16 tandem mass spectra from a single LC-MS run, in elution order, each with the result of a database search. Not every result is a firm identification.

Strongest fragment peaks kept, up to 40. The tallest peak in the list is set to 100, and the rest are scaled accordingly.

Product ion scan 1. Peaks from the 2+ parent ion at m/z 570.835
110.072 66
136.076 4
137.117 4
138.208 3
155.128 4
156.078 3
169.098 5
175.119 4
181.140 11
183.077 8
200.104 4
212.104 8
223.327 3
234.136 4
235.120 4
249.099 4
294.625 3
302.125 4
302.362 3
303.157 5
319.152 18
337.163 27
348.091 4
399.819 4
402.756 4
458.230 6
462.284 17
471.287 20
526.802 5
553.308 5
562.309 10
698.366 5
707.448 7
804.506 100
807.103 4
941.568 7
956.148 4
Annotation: {"181.140": "y1", "707.448": "y6", "804.506": "y7", "402.756": "y7++", "941.568": "y8", "471.287": "y8++", "200.104": "b2", "337.163": "b3", "462.284": "y8-H2O++", "526.802": "y9-NH3++", "183.077": "b2-NH3", "319.152": "b3-H2O", "212.104": "int(PN)", "235.120": "int(HP)", "110.072": "immonium H"}
Match: AQHPNIVTVR(+6.02)
Confidence: moderate, 70%

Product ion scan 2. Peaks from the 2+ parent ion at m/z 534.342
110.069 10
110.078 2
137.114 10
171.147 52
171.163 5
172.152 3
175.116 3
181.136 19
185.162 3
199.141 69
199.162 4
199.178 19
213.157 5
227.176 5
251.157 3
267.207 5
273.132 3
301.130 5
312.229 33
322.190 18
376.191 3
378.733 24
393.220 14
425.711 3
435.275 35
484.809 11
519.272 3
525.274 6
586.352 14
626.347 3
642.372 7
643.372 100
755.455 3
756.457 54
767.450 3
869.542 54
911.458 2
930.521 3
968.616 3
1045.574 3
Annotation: {"756.457": "y7", "378.733": "y7++", "869.542": "y8", "435.275": "y8++", "968.616": "y9", "484.809": "y9++", "312.229": "b3", "181.136": "b2-H2O"}
Match: VVLASASPR(+6.02)R(+6.02)
Confidence: weak, 40%

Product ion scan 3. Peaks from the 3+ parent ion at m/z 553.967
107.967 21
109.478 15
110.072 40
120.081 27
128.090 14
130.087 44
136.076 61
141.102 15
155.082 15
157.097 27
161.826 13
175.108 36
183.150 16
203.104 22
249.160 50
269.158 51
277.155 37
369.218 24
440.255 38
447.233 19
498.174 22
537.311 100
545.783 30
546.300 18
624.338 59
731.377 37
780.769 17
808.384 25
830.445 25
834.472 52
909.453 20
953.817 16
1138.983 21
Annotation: {"369.218": "y3", "440.255": "y4", "537.311": "y5", "269.158": "y5++", "624.338": "y6", "834.472": "y8", "203.104": "b2", "808.384": "b8-H2O", "731.377": "b15-H2O++", "175.108": "a2", "830.445": "prec++", "110.072": "immonium H"}
Match: TTSQAHSLPLSPASTR(+6.02)
Confidence: strong, 90%
Chemical formula: C63[13C]6H116N22O25; Order not fixed by the main ion series: S3-L8, P9-L10, S14-R16

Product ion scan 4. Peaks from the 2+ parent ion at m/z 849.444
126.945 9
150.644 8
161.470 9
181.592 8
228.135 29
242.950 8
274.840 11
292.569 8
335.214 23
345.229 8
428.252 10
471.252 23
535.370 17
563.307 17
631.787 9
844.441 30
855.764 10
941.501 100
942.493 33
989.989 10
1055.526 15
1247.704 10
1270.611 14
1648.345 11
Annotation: {"335.214": "y3", "563.307": "y5", "844.441": "y8", "941.501": "y9", "471.252": "y9++", "228.135": "b2", "428.252": "b4"}
Match: VQISSQNPPPSPMPGR(+6.02)
Confidence: strong, 90%
Chemical formula: C66[13C]6H118N22O23S; Order not fixed by the main ion series: V1-Q2, I3-S4, S5-N7, P9-S11, P12-M13, P14-R16

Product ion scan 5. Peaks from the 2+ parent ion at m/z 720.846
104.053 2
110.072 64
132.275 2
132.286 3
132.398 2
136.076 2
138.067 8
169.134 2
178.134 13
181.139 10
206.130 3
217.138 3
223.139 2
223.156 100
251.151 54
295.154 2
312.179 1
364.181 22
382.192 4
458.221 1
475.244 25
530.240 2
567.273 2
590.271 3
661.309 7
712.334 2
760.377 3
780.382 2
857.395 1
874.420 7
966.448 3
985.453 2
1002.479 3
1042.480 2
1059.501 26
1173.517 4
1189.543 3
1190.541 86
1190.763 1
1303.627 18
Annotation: {"181.139": "y1", "312.179": "y2", "475.244": "y3", "590.271": "y4", "661.309": "y5", "760.377": "y6", "874.420": "y7", "1002.479": "y8", "1059.501": "y9", "1190.541": "y10", "1303.627": "y11", "251.151": "b2", "382.192": "b3", "567.273": "b5", "780.382": "b7", "966.448": "b9", "295.154": "y2-NH3", "458.221": "y3-NH3", "857.395": "y7-NH3", "985.453": "y8-NH3", "1042.480": "y9-NH3", "1173.517": "y10-NH3", "364.181": "b3-H2O", "223.156": "a2", "712.334": "prec-NH3++", "104.053": "immonium M", "110.072": "immonium H", "136.076": "immonium Y"}
Match: HIMGQNVADYMR(+6.02)
Confidence: very strong, 99%
Chemical formula: C54[13C]6H95N19O18S2; Order not fixed by the main ion series: none

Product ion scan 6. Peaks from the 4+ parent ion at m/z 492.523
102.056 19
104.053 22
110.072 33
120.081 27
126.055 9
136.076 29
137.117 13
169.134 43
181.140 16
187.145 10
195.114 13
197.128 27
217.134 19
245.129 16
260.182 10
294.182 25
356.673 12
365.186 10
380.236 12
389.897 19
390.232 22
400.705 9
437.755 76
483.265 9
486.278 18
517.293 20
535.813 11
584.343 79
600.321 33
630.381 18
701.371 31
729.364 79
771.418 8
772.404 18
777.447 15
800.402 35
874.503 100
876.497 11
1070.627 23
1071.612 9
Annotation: {"181.140": "y1", "380.236": "y3", "517.293": "y4", "630.381": "y5", "777.447": "y6", "874.503": "y7", "437.755": "y7++", "1070.627": "y9", "535.813": "y9++", "584.343": "y10++", "389.897": "y10+++", "260.182": "b2", "486.278": "b4", "600.321": "b5", "729.364": "b6", "365.186": "b6++", "800.402": "b7", "400.705": "b7++", "356.673": "b6-NH3++", "701.371": "a6", "772.404": "a7", "169.134": "int(PV-CO)", "195.114": "int(PP)", "197.128": "int(PV)", "217.134": "int(PF-CO)", "245.129": "int(PF)", "294.182": "int(PPV)", "102.056": "immonium E", "110.072": "immonium H", "120.081": "immonium F", "390.232": "y10+++ isotope"}
Match: R(+6.02)PPENEAPPVPFLHAQR(+6.02)
Confidence: very strong, 99%
Chemical formula: C76[13C]12H135N27O24; Order not fixed by the main ion series: R1-P2, P3-E4, P9-V10, A15-Q16

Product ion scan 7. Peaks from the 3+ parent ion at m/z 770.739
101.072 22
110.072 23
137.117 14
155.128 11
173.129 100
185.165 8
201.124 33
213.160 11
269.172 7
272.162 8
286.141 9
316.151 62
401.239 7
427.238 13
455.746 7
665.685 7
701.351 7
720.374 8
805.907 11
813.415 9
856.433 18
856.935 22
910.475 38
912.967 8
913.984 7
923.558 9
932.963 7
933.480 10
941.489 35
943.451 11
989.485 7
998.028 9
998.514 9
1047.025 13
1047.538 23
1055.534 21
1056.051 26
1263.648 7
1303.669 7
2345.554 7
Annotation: {"155.128": "y1", "269.172": "y2", "427.238": "y4", "813.415": "y8", "910.475": "y9", "455.746": "y9++", "1047.538": "y10", "720.374": "y14++", "805.907": "y16++", "856.433": "y17++", "912.967": "y18++", "941.489": "y19++", "998.028": "y20++", "665.685": "y20+++", "1055.534": "y21++", "201.124": "b2", "316.151": "b3", "1263.648": "b13", "137.117": "y1-H2O", "932.963": "y19-NH3++", "1047.025": "y21-NH3++", "933.480": "b19-H2O++", "173.129": "a2", "272.162": "int(GLT)", "286.141": "int(DLG)", "110.072": "immonium H", "856.935": "y17++ isotope"}
Match: TVDLGLTGNHGVVHPSLADSANK(+8.01)
Confidence: very strong, 99%
Chemical formula: C92[13C]6H160N28[15N]2O34; Order not fixed by the main ion series: T1-V2, G8-N9, H10-V13, S16-D19, S20-A21

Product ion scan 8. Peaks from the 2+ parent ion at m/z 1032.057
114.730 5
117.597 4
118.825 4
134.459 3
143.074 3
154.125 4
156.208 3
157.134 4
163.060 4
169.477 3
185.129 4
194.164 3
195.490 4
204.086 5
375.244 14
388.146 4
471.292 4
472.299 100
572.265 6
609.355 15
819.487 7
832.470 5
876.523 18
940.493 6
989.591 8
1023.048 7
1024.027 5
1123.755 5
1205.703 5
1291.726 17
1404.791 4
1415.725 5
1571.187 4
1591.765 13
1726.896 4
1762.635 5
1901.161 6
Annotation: {"375.244": "y3", "472.299": "y4", "609.355": "y5", "819.487": "y7", "876.523": "y8", "989.591": "y9", "1291.726": "y12", "1404.791": "y13", "185.129": "b2", "572.265": "b6", "157.134": "a2", "1023.048": "prec-H2O++", "388.146": "int(SQGD)"}
Match: LASQGDSISSQLGPIHPPPR(+6.02)
Confidence: very strong, 99%
Chemical formula: C83[13C]6H145N27O29; Order not fixed by the main ion series: L1-A2, S3-D6, S9-Q11, P14-I15, P18-R20

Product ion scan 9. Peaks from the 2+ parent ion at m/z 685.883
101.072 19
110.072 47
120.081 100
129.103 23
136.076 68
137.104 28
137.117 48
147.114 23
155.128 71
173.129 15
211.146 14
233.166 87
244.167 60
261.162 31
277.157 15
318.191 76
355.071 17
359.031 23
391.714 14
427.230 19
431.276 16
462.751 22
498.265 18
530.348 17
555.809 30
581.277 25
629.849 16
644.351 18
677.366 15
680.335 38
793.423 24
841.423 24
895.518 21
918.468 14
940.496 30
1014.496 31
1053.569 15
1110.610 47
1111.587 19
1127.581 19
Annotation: {"155.128": "y1", "318.191": "y2", "431.276": "y3", "530.348": "y4", "895.518": "y7", "1110.610": "y9", "555.809": "y9++", "261.162": "b2", "841.423": "b7", "940.496": "b8", "1053.569": "b9", "137.117": "y1-H2O", "233.166": "a2", "677.366": "prec-NH3++", "277.157": "int(IY)", "101.072": "immonium Q", "110.072": "immonium H", "120.081": "immonium F", "136.076": "immonium Y"}
Match: LFSQDHLVIYK(+8.01)
Confidence: very strong, 99%
Chemical formula: C59[13C]6H99N13[15N]2O17; Order not fixed by the main ion series: L1-F2, S3-Q4, D5-L7

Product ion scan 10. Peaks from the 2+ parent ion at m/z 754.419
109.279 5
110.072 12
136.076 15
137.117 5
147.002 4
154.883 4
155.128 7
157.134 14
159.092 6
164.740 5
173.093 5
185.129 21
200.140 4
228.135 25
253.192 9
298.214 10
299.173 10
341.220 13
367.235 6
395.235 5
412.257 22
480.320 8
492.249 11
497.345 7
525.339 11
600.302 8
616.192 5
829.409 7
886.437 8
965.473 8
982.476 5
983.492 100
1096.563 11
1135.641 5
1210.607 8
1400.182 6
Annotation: {"155.128": "y1", "600.302": "y6", "829.409": "y8", "886.437": "y9", "983.492": "y10", "492.249": "y10++", "1096.563": "y11", "1210.607": "y12", "185.129": "b2", "298.214": "b3", "412.257": "b4", "525.339": "b5", "137.117": "y1-H2O", "965.473": "y10-H2O", "395.235": "b4-NH3", "157.134": "a2", "497.345": "a5", "200.140": "int(LN-CO)", "228.135": "int(LN)", "341.220": "int(LLN)"}
Match: ALLNLPGTQTSGEAK(+8.01)
Confidence: very strong, 99%
Chemical formula: C58[13C]6H110N16[15N]2O23; Order not fixed by the main ion series: A1-L2, T8-Q9, T10-A14

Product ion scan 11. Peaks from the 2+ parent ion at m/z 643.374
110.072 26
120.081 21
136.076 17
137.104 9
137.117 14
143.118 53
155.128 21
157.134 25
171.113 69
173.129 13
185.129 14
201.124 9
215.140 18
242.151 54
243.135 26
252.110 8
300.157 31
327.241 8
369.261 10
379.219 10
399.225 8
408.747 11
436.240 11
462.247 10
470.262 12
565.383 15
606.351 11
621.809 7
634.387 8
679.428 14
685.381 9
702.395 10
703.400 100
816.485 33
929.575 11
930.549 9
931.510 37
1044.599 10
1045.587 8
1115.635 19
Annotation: {"155.128": "y1", "379.219": "y3", "436.240": "y4", "606.351": "y6", "703.400": "y7", "816.485": "y8", "408.747": "y8++", "931.510": "y9", "1115.635": "y11", "171.113": "b2", "242.151": "b3", "470.262": "b5", "137.117": "y1-H2O", "143.118": "a2", "157.134": "int(AI-CO)", "185.129": "int(AI)", "300.157": "int(AID)", "399.225": "int(VAID)", "462.247": "int(PGLGH)", "110.072": "immonium H"}
Match: AVAIDLPGLGHSK(+8.01)
Confidence: very strong, 99%
Chemical formula: C51[13C]6H96N14[15N]2O17; Order not fixed by the main ion series: A1-V2, G8-L9, H11-S12

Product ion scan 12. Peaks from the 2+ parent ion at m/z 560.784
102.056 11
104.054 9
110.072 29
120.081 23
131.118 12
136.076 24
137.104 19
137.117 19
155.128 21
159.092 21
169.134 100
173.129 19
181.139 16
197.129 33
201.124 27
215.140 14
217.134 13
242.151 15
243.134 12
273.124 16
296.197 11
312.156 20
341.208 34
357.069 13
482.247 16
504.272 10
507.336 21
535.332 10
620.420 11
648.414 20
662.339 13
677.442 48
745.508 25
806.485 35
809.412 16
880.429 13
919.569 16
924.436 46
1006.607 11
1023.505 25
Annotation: {"155.128": "y1", "341.208": "y2", "504.272": "y3", "662.339": "y5", "809.412": "y6", "924.436": "y7", "1023.505": "y8", "197.129": "b2", "312.156": "b3", "137.117": "y1-H2O", "169.134": "a2", "120.081": "immonium F", "136.076": "immonium Y", "159.092": "immonium W"}
Match: PVDFTGYWK(+8.01)
Confidence: very strong, 99%
Chemical formula: C49[13C]6H73N9[15N]2O14; Order not fixed by the main ion series: T5-G6

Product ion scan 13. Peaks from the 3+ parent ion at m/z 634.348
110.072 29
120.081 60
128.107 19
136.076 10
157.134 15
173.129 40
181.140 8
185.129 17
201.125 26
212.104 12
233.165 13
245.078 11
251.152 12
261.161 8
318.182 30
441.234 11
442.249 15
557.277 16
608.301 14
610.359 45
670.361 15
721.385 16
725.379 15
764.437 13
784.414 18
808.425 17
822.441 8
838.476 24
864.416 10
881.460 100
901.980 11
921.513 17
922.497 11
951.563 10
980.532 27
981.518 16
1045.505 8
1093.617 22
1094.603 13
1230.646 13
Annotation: {"181.140": "y1", "442.249": "y3", "557.277": "y4", "670.361": "y5", "784.414": "y6", "881.460": "y7", "441.234": "y7++", "980.532": "y8", "1093.617": "y9", "201.125": "b2", "808.425": "b7", "921.513": "b8", "864.416": "y7-NH3", "721.385": "b13-H2O++", "173.129": "a2", "212.104": "int(PN)", "245.078": "int(DE)", "251.152": "int(LH)", "110.072": "immonium H", "120.081": "immonium F"}
Match: VTDEILHLVPNIDNFR(+6.02)
Confidence: very strong, 99%
Chemical formula: C79[13C]6H135N23O26; Order not fixed by the main ion series: V1-T2, D3-H7, N14-F15

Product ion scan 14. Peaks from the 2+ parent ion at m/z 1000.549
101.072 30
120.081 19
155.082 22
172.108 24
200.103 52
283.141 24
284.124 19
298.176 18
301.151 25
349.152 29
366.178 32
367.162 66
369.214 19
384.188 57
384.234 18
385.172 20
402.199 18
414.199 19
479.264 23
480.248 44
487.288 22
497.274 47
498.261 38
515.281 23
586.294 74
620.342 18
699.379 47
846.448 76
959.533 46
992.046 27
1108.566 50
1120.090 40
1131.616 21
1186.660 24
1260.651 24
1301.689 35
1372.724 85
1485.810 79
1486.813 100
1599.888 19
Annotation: {"384.234": "y3", "586.294": "y5", "699.379": "y6", "846.448": "y7", "959.533": "y8", "1186.660": "y10", "1372.724": "y12", "1485.810": "y13", "200.103": "b2", "301.151": "b3", "402.199": "b4", "515.281": "b5", "283.141": "b3-H2O", "284.124": "b3-NH3", "384.188": "b4-H2O", "385.172": "b4-NH3", "497.274": "b5-H2O", "498.261": "b5-NH3", "101.072": "a1", "172.108": "a2", "487.288": "a5", "414.199": "int(IADN)", "120.081": "immonium F", "1486.813": "y13 isotope"}
Match: QATTIIADNIIFLSDQTK(+8.01)
Confidence: very strong, 99%
Chemical formula: C82[13C]6H146N20[15N]2O30; Order not fixed by the main ion series: Q1-A2, A7-D8, N9-I10, S14-D15, Q16-K18

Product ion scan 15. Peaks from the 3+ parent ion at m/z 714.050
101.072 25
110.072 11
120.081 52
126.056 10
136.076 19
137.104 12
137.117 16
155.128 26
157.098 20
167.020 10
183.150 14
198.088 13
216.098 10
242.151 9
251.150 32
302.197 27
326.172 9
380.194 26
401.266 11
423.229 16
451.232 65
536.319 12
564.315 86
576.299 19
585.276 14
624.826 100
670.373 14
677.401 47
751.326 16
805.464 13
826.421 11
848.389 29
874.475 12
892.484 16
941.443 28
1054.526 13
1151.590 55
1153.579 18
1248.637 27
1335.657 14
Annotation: {"155.128": "y1", "302.197": "y2", "401.266": "y3", "826.421": "y6", "941.443": "y7", "1054.526": "y8", "1151.590": "y9", "576.299": "y9++", "1248.637": "y10", "624.826": "y10++", "251.150": "b2", "380.194": "b3", "451.232": "b4", "564.315": "b5", "677.401": "b6", "805.464": "b7", "892.484": "b8", "137.117": "y1-H2O", "874.475": "b8-H2O", "536.319": "a5", "198.088": "int(QS-H2O)", "216.098": "int(QS)", "242.151": "int(IQ)", "326.172": "int(PID)", "101.072": "immonium Q", "110.072": "immonium H", "120.081": "immonium F", "136.076": "immonium Y"}
Match: IHEAIIQSPPIDYFDVFK(+8.01)
Confidence: very strong, 99%
Chemical formula: C96[13C]6H150N20[15N]2O28; Order not fixed by the main ion series: I1-H2, Y13-D15

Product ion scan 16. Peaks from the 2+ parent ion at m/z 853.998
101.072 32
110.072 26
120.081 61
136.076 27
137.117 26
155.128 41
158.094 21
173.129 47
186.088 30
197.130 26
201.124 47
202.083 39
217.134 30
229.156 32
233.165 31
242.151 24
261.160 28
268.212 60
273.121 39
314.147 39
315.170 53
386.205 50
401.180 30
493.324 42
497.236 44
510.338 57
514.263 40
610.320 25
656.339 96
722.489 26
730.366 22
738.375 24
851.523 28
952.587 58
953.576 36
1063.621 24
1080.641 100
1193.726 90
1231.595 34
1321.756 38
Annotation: {"155.128": "y1", "268.212": "y2", "510.338": "y4", "722.489": "y6", "952.587": "y8", "1080.641": "y9", "1193.726": "y10", "201.124": "b2", "315.170": "b3", "386.205": "b4", "514.263": "b5", "137.117": "y1-H2O", "1063.621": "y9-NH3", "497.236": "b5-NH3", "610.320": "b6-NH3", "738.375": "b7-NH3", "173.129": "a2", "158.094": "int(NA-CO)", "186.088": "int(NA)", "202.083": "int(SN)", "242.151": "int(QL)", "273.121": "int(SNA)", "314.147": "int(NAQ)", "401.180": "int(SNAQ)", "101.072": "immonium Q"}
Match: ISNAQLQTELVEILK(+8.01)
Confidence: very strong, 99%
Chemical formula: C69[13C]6H131N17[15N]2O25; Order not fixed by the main ion series: I1-S2, T8-E9, L10-V11, E12-I13

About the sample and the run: The sample originates from Homo sapiens. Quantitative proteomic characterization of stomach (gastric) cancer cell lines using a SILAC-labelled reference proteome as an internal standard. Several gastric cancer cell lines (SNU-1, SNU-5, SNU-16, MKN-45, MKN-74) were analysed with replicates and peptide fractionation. Gastric cancer cell lysates mixed with a heavy SILAC-labelled reference proteome, digested, peptides fractionated, and fractions analysed by LC-MS/MS on a Q Exactive. Conditions of this sample: strain: SNU-16; material: cells; health: stomach cancer; fraction: fraction 6. Protease for the digest: trypsin. Precursors were fragmented using HCD; instrument: Q Exactive.